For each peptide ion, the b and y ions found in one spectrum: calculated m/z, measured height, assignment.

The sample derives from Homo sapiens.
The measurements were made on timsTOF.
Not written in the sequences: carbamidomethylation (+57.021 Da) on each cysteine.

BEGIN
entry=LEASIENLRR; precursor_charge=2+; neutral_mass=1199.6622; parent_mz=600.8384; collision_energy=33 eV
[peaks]
add_peak(331.220, 1000) = y2;
add_peak(401.203, 614) = b4;
add_peak(444.304, 614) = y3;
add_peak(514.287, 716) = b5;
add_peak(558.347, 543) = y4;
add_peak(643.330, 590) = b6;
add_peak(687.390, 465) = y5;
add_peak(800.474, 331) = y6;
add_peak(870.457, 708) = b8;
add_peak(887.506, 346) = y7;
add_peak(958.543, 307) = y8;
add_peak(1026.558, 276) = b9;
add_peak(1087.585, 520) = y9
END

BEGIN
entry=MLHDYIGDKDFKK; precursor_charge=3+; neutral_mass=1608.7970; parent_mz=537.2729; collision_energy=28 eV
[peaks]
add_peak(382.191, 426) = b3;
add_peak(387.186, 196) = b6^2;
add_peak(422.276, 97) = y3;
add_peak(473.210, 305) = b8^2;
add_peak(475.769, 77) = y8^2;
add_peak(497.218, 113) = b4;
add_peak(537.303, 146) = y4;
add_peak(557.301, 245) = y9^2;
add_peak(594.771, 254) = b10^2;
add_peak(614.814, 241) = y10^2;
add_peak(660.281, 282) = b5;
add_peak(665.398, 132) = y5;
add_peak(668.306, 183) = b11^2;
add_peak(683.344, 1000) = y11^2;
add_peak(732.353, 181) = b12^2;
add_peak(739.886, 247) = y12^2;
add_peak(773.365, 143) = b6;
add_peak(780.425, 106) = y6;
add_peak(830.387, 82) = b7;
add_peak(837.446, 143) = y7;
add_peak(945.413, 148) = b8;
add_peak(950.531, 190) = y8;
add_peak(1113.594, 208) = y9;
add_peak(1188.535, 201) = b10
END

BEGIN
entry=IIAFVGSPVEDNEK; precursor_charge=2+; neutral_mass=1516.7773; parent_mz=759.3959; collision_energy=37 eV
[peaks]
add_peak(227.175, 363) = b2;
add_peak(298.213, 558) = b3;
add_peak(390.198, 271) = y3;
add_peak(445.281, 788) = b4;
add_peak(505.225, 408) = y4;
add_peak(544.349, 308) = b5;
add_peak(601.371, 192) = b6;
add_peak(634.268, 225) = y5;
add_peak(688.403, 700) = b7;
add_peak(733.336, 213) = y6;
add_peak(830.389, 1000) = y7;
add_peak(884.524, 196) = b9;
add_peak(917.421, 279) = y8;
add_peak(974.443, 721) = y9;
add_peak(1073.511, 600) = y10;
add_peak(1220.579, 379) = y11;
add_peak(1242.636, 150) = b12;
add_peak(1291.616, 246) = y12;
add_peak(1404.701, 167) = y13
END

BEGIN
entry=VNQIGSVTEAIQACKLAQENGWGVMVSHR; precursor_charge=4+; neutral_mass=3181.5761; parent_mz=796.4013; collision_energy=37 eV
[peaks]
add_peak(214.119, 108) = b2;
add_peak(312.178, 64) = y2;
add_peak(315.163, 111) = y5^2;
add_peak(342.177, 1000) = b3;
add_peak(393.208, 96) = y7^2;
add_peak(399.210, 76) = y3;
add_peak(455.261, 134) = b4;
add_peak(486.248, 165) = y8^2;
add_peak(498.278, 128) = y4;
add_peak(512.283, 68) = b5;
add_peak(514.758, 146) = y9^2;
add_peak(571.780, 139) = y10^2;
add_peak(599.315, 115) = b6;
add_peak(629.319, 217) = y5;
add_peak(698.383, 277) = b7;
add_peak(728.387, 79) = y6;
add_peak(735.849, 150) = y13^2;
add_peak(785.409, 713) = y7;
add_peak(792.391, 321) = y14^2;
add_peak(856.438, 93) = y15^2;
add_peak(928.473, 97) = b9;
add_peak(971.488, 122) = y8;
add_peak(999.511, 92) = b10;
add_peak(1021.023, 117) = b19^2;
add_peak(1028.509, 251) = y9;
add_peak(1106.555, 115) = b21^2;
add_peak(1128.062, 124) = y20^2;
add_peak(1142.552, 74) = y10;
add_peak(1192.583, 178) = y21^2;
add_peak(1228.105, 102) = b23^2;
add_peak(1243.107, 171) = y22^2;
add_peak(1271.595, 49) = y11;
add_peak(1292.642, 113) = y23^2;
add_peak(1364.668, 120) = y25^2
END

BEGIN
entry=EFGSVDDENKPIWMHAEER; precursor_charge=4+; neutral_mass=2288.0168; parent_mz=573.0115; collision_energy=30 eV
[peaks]
add_peak(433.204, 372) = y3;
add_peak(479.714, 1000) = y7^2;
add_peak(504.241, 476) = y4;
add_peak(584.782, 427) = y9^2;
add_peak(641.300, 331) = y5;
add_peak(648.830, 634) = y10^2;
add_peak(772.341, 965) = y6;
add_peak(827.886, 924) = y13^2;
add_peak(885.399, 545) = y14^2;
add_peak(958.420, 524) = y7;
add_peak(1168.557, 290) = y9
END

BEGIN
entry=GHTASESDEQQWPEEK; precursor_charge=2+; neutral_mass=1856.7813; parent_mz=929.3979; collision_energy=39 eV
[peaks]
add_peak(367.172, 775) = b4;
add_peak(502.251, 510) = y4;
add_peak(670.279, 398) = b7;
add_peak(688.330, 1000) = y5;
add_peak(914.349, 592) = b9;
add_peak(944.447, 745) = y7;
add_peak(1170.466, 684) = b11;
add_peak(1188.517, 521) = y9;
add_peak(1275.549, 521) = y10;
add_peak(1356.545, 663) = b12;
add_peak(1404.591, 449) = y11;
add_peak(1491.623, 510) = y12
END

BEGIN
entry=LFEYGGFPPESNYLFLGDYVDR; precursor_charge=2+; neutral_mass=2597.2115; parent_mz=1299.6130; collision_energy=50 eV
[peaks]
add_peak(552.278, 636) = y4;
add_peak(610.287, 330) = b5;
add_peak(667.305, 705) = y5;
add_peak(667.309, 318) = b6;
add_peak(724.326, 716) = y6;
add_peak(814.377, 943) = b7;
add_peak(837.410, 477) = y7;
add_peak(984.479, 1000) = y8;
add_peak(1097.563, 784) = y9;
add_peak(1137.525, 716) = b10;
add_peak(1501.663, 705) = b13
END

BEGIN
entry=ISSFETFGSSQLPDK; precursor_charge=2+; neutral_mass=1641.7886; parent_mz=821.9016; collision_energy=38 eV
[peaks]
add_peak(262.140, 232) = y2;
add_peak(288.155, 224) = b3;
add_peak(359.193, 1000) = y3;
add_peak(435.224, 60) = b4;
add_peak(472.277, 44) = y4;
add_peak(564.266, 89) = b5;
add_peak(600.335, 210) = y5;
add_peak(665.314, 173) = b6;
add_peak(687.367, 73) = y6;
add_peak(774.399, 242) = y7;
add_peak(812.383, 121) = b7;
add_peak(831.421, 100) = y8;
add_peak(869.404, 110) = b8;
add_peak(956.436, 123) = b9;
add_peak(978.489, 189) = y9;
add_peak(1043.468, 46) = b10;
add_peak(1079.537, 264) = y10;
add_peak(1171.527, 114) = b11;
add_peak(1208.579, 158) = y11;
add_peak(1284.611, 149) = b12;
add_peak(1355.648, 113) = y12;
add_peak(1442.680, 81) = y13;
add_peak(1529.712, 73) = y14
END

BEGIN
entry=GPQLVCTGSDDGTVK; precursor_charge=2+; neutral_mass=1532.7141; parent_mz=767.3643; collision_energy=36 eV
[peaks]
add_peak(283.140, 917) = b3;
add_peak(347.229, 548) = y3;
add_peak(396.224, 707) = b4;
add_peak(404.250, 663) = y4;
add_peak(495.293, 1000) = b5;
add_peak(519.277, 299) = y5;
add_peak(634.304, 630) = y6;
add_peak(655.323, 248) = b6;
add_peak(721.336, 535) = y7;
add_peak(756.371, 478) = b7;
add_peak(778.358, 650) = y8;
add_peak(813.392, 497) = b8;
add_peak(879.405, 458) = y9;
add_peak(900.424, 223) = b9;
add_peak(1015.451, 344) = b10;
add_peak(1039.436, 561) = y10;
add_peak(1130.478, 452) = b11;
add_peak(1138.505, 395) = y11;
add_peak(1187.500, 401) = b12;
add_peak(1251.589, 395) = y12;
add_peak(1387.616, 357) = b14
END

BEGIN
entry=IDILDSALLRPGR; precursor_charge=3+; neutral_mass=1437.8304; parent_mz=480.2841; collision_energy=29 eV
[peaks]
add_peak(229.118, 73) = b2;
add_peak(329.193, 239) = y3;
add_peak(342.202, 146) = b3;
add_peak(356.235, 72) = y6^2;
add_peak(391.753, 94) = y7^2;
add_peak(435.269, 602) = y8^2;
add_peak(455.286, 59) = b4;
add_peak(485.294, 99) = y4;
add_peak(492.783, 453) = y9^2;
add_peak(549.325, 971) = y10^2;
add_peak(570.313, 41) = b5;
add_peak(598.378, 70) = y5;
add_peak(604.356, 52) = b11^2;
add_peak(605.867, 746) = y11^2;
add_peak(632.867, 67) = b12^2;
add_peak(663.380, 1000) = y12^2;
add_peak(711.462, 29) = y6;
add_peak(728.383, 52) = b7;
add_peak(782.500, 34) = y7;
add_peak(869.532, 23) = y8;
add_peak(954.551, 45) = b9;
add_peak(984.559, 59) = y9;
add_peak(1097.643, 40) = y10
END

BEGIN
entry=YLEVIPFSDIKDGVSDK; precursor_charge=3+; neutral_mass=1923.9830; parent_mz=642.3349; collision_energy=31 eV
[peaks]
add_peak(277.155, 355) = b2;
add_peak(349.172, 478) = y3;
add_peak(406.197, 877) = b3;
add_peak(431.237, 755) = y8^2;
add_peak(505.266, 542) = b4;
add_peak(605.801, 542) = y11^2;
add_peak(618.350, 478) = b5;
add_peak(620.289, 709) = y6;
add_peak(654.328, 787) = y12^2;
add_peak(710.870, 665) = y13^2;
add_peak(710.872, 1000) = b12^2;
add_peak(760.404, 910) = y14^2;
add_peak(824.925, 594) = y15^2;
add_peak(976.495, 510) = y9;
add_peak(1063.527, 316) = y10;
add_peak(1307.648, 206) = y12;
add_peak(1420.736, 432) = y13;
add_peak(1519.800, 194) = y14
END

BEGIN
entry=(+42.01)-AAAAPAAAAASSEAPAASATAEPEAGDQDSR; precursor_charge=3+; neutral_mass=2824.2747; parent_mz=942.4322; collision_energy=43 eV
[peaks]
add_peak(256.129, 908) = b3;
add_peak(327.166, 145) = b4;
add_peak(424.219, 285) = b5;
add_peak(487.712, 627) = y9^2;
add_peak(495.256, 662) = b6;
add_peak(505.237, 478) = y4;
add_peak(566.293, 386) = b7;
add_peak(620.263, 285) = y5;
add_peak(637.330, 320) = b8;
add_peak(677.285, 368) = y6;
add_peak(708.367, 202) = b9;
add_peak(748.322, 1000) = y7;
add_peak(779.405, 346) = b10;
add_peak(836.874, 504) = y17^2;
add_peak(866.437, 167) = b11;
add_peak(872.393, 430) = y18^2;
add_peak(877.365, 474) = y8;
add_peak(936.914, 140) = y19^2;
add_peak(974.417, 847) = y9;
add_peak(1094.983, 254) = y23^2;
add_peak(1103.460, 460) = y10;
add_peak(1166.020, 399) = y25^2;
add_peak(1174.497, 421) = y11;
add_peak(1250.065, 465) = y27^2;
add_peak(1250.601, 211) = b15;
add_peak(1275.545, 184) = y12;
add_peak(1346.582, 320) = y13;
add_peak(1504.651, 140) = y15;
add_peak(1575.688, 145) = y16
END